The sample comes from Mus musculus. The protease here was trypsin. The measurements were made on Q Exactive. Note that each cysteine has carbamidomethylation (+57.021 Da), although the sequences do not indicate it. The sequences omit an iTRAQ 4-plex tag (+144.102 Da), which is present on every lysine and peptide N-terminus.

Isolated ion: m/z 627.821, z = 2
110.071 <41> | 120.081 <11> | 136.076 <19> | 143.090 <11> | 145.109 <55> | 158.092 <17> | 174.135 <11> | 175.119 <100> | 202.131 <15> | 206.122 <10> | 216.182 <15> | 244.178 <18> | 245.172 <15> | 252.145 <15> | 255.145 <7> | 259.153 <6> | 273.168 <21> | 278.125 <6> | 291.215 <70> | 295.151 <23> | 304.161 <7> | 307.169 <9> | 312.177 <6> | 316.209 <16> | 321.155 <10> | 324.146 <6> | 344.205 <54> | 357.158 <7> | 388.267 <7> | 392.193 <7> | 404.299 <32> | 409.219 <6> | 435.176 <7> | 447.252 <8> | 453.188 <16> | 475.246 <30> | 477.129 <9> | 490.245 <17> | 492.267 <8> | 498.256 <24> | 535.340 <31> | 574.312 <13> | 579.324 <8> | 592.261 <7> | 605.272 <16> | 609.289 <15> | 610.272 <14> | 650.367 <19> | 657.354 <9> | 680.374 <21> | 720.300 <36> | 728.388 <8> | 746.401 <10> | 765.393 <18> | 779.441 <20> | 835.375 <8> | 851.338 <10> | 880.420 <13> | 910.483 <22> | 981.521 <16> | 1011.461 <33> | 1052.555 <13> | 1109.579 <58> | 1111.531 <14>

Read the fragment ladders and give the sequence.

The neutral mass of the precursor (m/z 627.821, 2+) is 1253.627 Da.

y ladder as read from the C-terminus, with water plus a proton (19.018) as the base:
y1 291.215: +272.197 = K(+144.10)
y2 404.299: +113.084 = L/I
y3 535.340: +131.041 = M
y4 650.367: +115.027 = D
y5 765.393: +115.026 = D
y6 880.420: +115.027 = D
y7 1011.461: +131.041 = M
Last y ion to MH+: 243.17 = V with the terminal +144.10

With a proton (1.007) as the starting point, the b ladder from the N-terminus reads:
b1 244.178: +243.171 = V with the terminal +144.10
b3 490.245: +246.067 = possibly D + M (order not shown)
b4 605.272: +115.027 = D
b5 720.300: +115.028 = D
b6 851.338: +131.038 = M
Gap between the last b ion and the whole peptide (MH+, less water): 385.29 = possibly K(+144.10) + L/I (order not shown)

The peptide that matches is VMDDDMLK, with a calculated mass of 1253.624 Da. Caveat: nothing in these steps tells L from I.

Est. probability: 0.99
Fragment ions:
291.215 → y1
145.109 → intact tag
720.300 → b5
1011.461 → y7
404.299 → y2
535.340 → y3
650.367 → y4
765.393 → y5
244.178 → b1
490.245 → b3
605.272 → b4
216.182 → a1
880.420 → y6
851.338 → b6
477.129 → internal-MDDD